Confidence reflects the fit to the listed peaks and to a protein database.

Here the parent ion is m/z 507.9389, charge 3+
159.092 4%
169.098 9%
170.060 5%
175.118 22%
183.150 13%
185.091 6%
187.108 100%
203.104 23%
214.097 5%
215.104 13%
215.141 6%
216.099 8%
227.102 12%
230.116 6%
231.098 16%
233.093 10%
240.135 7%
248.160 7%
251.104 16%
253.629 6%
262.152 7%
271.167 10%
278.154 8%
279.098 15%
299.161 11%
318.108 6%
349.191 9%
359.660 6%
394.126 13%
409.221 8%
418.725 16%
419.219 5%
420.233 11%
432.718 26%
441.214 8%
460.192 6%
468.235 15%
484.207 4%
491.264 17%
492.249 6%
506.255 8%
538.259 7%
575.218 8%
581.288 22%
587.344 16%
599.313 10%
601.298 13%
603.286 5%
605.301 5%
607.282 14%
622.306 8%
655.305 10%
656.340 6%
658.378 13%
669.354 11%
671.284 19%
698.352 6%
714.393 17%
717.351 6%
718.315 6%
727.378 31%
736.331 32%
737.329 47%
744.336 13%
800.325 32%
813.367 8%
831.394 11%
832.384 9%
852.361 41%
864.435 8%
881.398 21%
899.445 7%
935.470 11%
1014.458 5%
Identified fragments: 248.160 -> y2 +TK | 587.344 -> y5 +PEL | 658.378 -> y6 +A | 215.104 -> b2 +VD | 599.313 -> b5 +RLD | 656.340 -> b6 +G | 727.378 -> b7 +A | 864.435 -> b8 +H | 432.718 -> b8 2+ | 935.470 -> b9 +A | 468.235 -> b9 2+ | 581.288 -> b11 2+ +PE | 187.108 -> a2
Peptide: VDRLDGAHAPELTK (confidence 0.99)
Modifications: none; Formula: C65H108N20O22; Precursor mass error: +0.1 ppm; Matched intensity: 28%; Bond coverage: 8 of 13; Protein: Glutaredoxin-3 (Glrx3, Q9CQM9); Position in protein: 99-112; Protein's organism: Mus musculus; Neutral mass: 1520.795 Da; Residues whose order the peaks leave open: V1-D2, R3-D5, P10-E11, T13-K14
Probably co-isolated: YDDMAAAMK (2+), giving 278.154 -> y2 | 279.098 -> b2 | 349.191 -> y3 | 394.126 -> b3 | 491.264 -> y5 | 622.306 -> y6 | 737.329 -> y7 | 852.361 -> y8

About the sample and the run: Derived from Mus musculus. Digest: trypsin. The mass spectrometer used was Orbitrap Exploris 480, with HCD as the fragmentation method.